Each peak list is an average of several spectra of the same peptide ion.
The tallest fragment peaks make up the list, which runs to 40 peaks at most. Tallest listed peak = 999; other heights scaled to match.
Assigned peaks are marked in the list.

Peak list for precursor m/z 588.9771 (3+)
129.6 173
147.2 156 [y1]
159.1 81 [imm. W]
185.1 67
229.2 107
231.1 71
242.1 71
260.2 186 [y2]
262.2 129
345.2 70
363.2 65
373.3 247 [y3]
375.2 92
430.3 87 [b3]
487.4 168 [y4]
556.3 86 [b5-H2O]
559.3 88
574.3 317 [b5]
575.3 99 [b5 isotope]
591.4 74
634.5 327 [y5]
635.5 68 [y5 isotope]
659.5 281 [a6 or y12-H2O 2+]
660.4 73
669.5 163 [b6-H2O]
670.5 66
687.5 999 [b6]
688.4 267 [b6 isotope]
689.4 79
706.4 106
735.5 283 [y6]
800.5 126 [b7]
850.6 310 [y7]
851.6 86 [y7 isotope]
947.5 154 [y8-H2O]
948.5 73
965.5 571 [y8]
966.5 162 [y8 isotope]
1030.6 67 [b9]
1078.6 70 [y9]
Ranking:
  KWDSGLLDDTFNLLK - 0.99
Modifications: none | Bond coverage: 11 of 14

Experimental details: Organism: Zea mays. The method of fragmentation was HCD. Expect fragment mass errors of up to 0.5 m/z.